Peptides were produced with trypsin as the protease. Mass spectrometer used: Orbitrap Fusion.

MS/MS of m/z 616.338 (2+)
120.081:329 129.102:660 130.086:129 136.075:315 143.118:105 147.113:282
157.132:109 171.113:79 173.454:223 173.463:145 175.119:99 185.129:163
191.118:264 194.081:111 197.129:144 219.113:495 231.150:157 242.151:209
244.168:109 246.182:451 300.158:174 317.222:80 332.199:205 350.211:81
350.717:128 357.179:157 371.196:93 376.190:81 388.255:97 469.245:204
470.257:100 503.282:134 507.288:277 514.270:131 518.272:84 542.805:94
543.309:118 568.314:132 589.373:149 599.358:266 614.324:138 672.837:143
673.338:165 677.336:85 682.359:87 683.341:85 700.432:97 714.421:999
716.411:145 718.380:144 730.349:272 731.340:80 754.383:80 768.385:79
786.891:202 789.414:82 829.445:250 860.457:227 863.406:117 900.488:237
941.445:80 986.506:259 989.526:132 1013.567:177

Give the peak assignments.
147.113,y1 +K
246.182,y2 +V
714.421,y7
829.445,y8 +D
900.488,y9 +A
1013.567,y10 +L
507.288,y10++
542.805,y11++ +A
219.113,b2 +FA
332.199,b3 +L
986.506,b10
129.102,y1-H2O
130.086,y1-NH3
543.309,y5-NH3
599.358,y6-H2O
191.118,a2
157.132,internal AL-CO
185.129,internal AL
300.158,internal LAD
371.196,internal ALAD
469.245,internal PGKAD
568.314,internal PGKADV
120.081,immonium F

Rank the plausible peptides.
FALADPGKADVK [near certain]

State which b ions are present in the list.
b2, b3 and b10.